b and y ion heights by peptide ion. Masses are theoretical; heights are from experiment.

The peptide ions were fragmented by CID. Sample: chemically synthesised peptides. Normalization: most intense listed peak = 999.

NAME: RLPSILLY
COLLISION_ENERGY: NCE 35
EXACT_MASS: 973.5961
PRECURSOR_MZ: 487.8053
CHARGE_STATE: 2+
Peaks
182.081 (Intensität 260) = y1
227.642 (Intensität 10) = b4^2+
270.192 (Intensität 20) = b2
295.165 (Intensität 150) = y2
340.726 (Intensität 160) = b6^2+
397.268 (Intensität 999) = b7^2+
408.249 (Intensität 40) = y3
567.361 (Intensität 70) = b5
680.445 (Intensität 410) = b6
705.418 (Intensität 20) = y6
793.529 (Intensität 599) = b7
END

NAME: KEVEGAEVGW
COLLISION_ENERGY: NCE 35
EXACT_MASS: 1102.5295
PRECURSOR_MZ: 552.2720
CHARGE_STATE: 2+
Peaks
205.097 (Intensität 380) = y1
258.145 (Intensität 30) = b2
262.119 (Intensität 719) = y2
357.213 (Intensität 220) = b3
361.187 (Intensität 250) = y3
421.716 (Intensität 20) = b8^2+
450.227 (Intensität 70) = b9^2+
486.256 (Intensität 280) = b4
490.230 (Intensität 270) = y4
543.277 (Intensität 460) = b5
561.267 (Intensität 10) = y5
614.314 (Intensität 430) = b6
618.288 (Intensität 230) = y6
743.357 (Intensität 440) = b7
747.331 (Intensität 220) = y7
842.425 (Intensität 999) = b8
846.399 (Intensität 30) = y8
899.447 (Intensität 659) = b9
END

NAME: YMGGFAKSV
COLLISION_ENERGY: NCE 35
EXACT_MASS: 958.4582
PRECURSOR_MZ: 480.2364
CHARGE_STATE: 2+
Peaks
205.118 (Intensität 50) = y2
295.111 (Intensität 250) = b2
333.213 (Intensität 50) = y3
352.133 (Intensität 40) = b3
398.705 (Intensität 20) = y8^2+
404.250 (Intensität 80) = y4
409.154 (Intensität 30) = b4
421.697 (Intensität 60) = b8^2+
551.319 (Intensität 50) = y5
556.222 (Intensität 40) = b5
608.340 (Intensität 50) = y6
627.260 (Intensität 30) = b6
665.362 (Intensität 999) = y7
755.354 (Intensität 80) = b7
796.402 (Intensität 40) = y8
842.387 (Intensität 60) = b8
END

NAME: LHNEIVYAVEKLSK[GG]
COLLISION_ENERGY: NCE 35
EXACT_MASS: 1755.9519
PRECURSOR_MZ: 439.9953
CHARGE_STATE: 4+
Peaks
261.156 (Intensität 60) = y1
273.164 (Intensität 10) = y6^3+
295.187 (Intensität 20) = y4^2+
296.843 (Intensität 60) = y7^3+
304.164 (Intensität 80) = b5^2+
348.188 (Intensität 60) = y2
351.198 (Intensität 999) = y8^3+
353.698 (Intensität 270) = b6^2+
359.708 (Intensität 60) = y5^2+
384.220 (Intensität 200) = y9^3+
409.243 (Intensität 380) = y6^2+
421.915 (Intensität 170) = y10^3+
444.761 (Intensität 30) = y7^2+
461.272 (Intensität 20) = y3
470.748 (Intensität 280) = b8^2+
494.236 (Intensität 50) = b4
499.608 (Intensität 30) = b13^3+
520.282 (Intensität 50) = b9^2+
526.293 (Intensität 629) = y8^2+
548.630 (Intensität 60) = y13^3+
575.827 (Intensität 230) = y9^2+
584.803 (Intensität 10) = b10^2+
589.367 (Intensität 30) = y4
607.320 (Intensität 210) = b5
648.851 (Intensität 70) = b11^2+
705.393 (Intensität 10) = b12^2+
706.388 (Intensität 240) = b6
718.409 (Intensität 70) = y5
817.478 (Intensität 20) = y6
869.452 (Intensität 10) = b7
END

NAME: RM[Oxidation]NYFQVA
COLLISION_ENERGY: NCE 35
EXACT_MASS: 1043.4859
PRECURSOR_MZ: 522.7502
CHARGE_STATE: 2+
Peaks
189.123 (Intensität 40) = y2
428.692 (Intensität 90) = b6^2+
464.250 (Intensität 120) = y4
478.226 (Intensität 999) = b7^2+
581.250 (Intensität 20) = b4
728.318 (Intensität 20) = b5
856.377 (Intensität 140) = b6
END

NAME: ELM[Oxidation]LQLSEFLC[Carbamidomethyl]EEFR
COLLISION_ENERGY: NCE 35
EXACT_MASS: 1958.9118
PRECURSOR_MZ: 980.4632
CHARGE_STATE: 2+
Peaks
322.187 (Intensität 130) = y2
390.169 (Intensität 70) = b3
451.230 (Intensität 170) = y3
503.253 (Intensität 40) = b4
580.273 (Intensität 290) = y4
631.312 (Intensität 100) = b5
665.311 (Intensität 20) = y10^2+
729.340 (Intensität 20) = y11^2+
740.303 (Intensität 929) = y5
744.396 (Intensität 330) = b6
785.882 (Intensität 30) = y12^2+
831.428 (Intensität 140) = b7
853.387 (Intensität 509) = y6
859.400 (Intensität 160) = y13^2+
960.471 (Intensität 180) = b8
1000.456 (Intensität 679) = y7
1107.539 (Intensität 190) = b9
1129.498 (Intensität 350) = y8
1216.530 (Intensität 999) = y9
1220.623 (Intensität 330) = b10
1329.614 (Intensität 569) = y10
1380.654 (Intensität 120) = b11
1457.673 (Intensität 180) = y11
1509.696 (Intensität 80) = b12
1570.757 (Intensität 70) = y12
1638.739 (Intensität 80) = b13
1717.792 (Intensität 10) = y13
1785.807 (Intensität 40) = b14
END

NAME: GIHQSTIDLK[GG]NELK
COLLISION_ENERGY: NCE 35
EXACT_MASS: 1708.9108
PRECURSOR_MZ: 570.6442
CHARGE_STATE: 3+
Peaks
171.113 (Intensität 22) = b2
195.123 (Intensität 22) = y3^2+
252.145 (Intensität 11) = y4^2+
260.197 (Intensität 417) = y2
262.135 (Intensität 33) = b5^2+
308.172 (Intensität 110) = b3
312.659 (Intensität 44) = b6^2+
369.201 (Intensität 55) = b7^2+
373.214 (Intensität 274) = y5^2+
389.239 (Intensität 110) = y3
426.714 (Intensität 362) = b8^2+
429.756 (Intensität 999) = y6^2+
436.230 (Intensität 121) = b4
483.256 (Intensität 143) = b9^2+
487.269 (Intensität 659) = y7^2+
503.282 (Intensität 878) = y4
523.262 (Intensität 121) = b5
543.811 (Intensität 219) = y8^2+
594.335 (Intensität 44) = y9^2+
604.325 (Intensität 373) = b10^2+
624.310 (Intensität 428) = b6
637.851 (Intensität 176) = y10^2+
661.347 (Intensität 121) = b11^2+
701.880 (Intensität 187) = y11^2+
725.868 (Intensität 922) = b12^2+
737.394 (Intensität 450) = b7
745.420 (Intensität 801) = y5
770.410 (Intensität 581) = y12^2+
782.410 (Intensität 625) = b13^2+
826.952 (Intensität 11) = y13^2+
852.421 (Intensität 703) = b8
858.504 (Intensität 219) = y6
965.505 (Intensität 340) = b9
973.531 (Intensität 461) = y7
1086.615 (Intensität 22) = y8
1207.643 (Intensität 22) = b10
END